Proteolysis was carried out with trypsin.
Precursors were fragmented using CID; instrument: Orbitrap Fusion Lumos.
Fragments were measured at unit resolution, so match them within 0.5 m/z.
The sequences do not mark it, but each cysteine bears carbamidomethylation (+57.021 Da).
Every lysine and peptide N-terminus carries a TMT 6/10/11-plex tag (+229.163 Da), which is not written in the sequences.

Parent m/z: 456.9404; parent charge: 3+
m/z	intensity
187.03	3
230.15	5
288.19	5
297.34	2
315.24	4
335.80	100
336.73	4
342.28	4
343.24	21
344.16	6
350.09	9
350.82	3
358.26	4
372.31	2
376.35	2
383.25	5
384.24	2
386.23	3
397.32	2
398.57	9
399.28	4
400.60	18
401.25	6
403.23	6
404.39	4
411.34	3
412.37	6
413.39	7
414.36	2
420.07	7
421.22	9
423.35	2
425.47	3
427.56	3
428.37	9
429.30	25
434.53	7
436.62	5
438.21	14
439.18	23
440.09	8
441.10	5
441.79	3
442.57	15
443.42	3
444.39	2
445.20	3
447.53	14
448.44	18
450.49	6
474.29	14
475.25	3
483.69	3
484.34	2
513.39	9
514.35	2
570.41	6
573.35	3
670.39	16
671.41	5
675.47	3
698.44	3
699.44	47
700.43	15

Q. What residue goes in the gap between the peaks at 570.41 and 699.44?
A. With a residue mass of 129.04, glutamate (E) matches the gap of 129.03.

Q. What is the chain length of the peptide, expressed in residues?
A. Peptide length = 11 residues.

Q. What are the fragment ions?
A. 288.19 y2, 403.23 y3, 474.29 y4, 573.35 y5, 670.39 y6, 335.80 y6++, 400.60 y7++, 343.24 b1, 513.39 b3, 570.41 b4, 699.44 b5, 350.09 b5++, 448.44 b7++, 315.24 a1, 475.25 y4 isotope, 514.35 b3 isotope, 671.41 y6 isotope, 700.43 b5 isotope

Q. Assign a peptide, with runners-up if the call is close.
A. IVAGEPVADLR [99%]

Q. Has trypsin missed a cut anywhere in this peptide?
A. No missed cleavages.

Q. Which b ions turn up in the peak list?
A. b1, b3, b4, b5 and b7.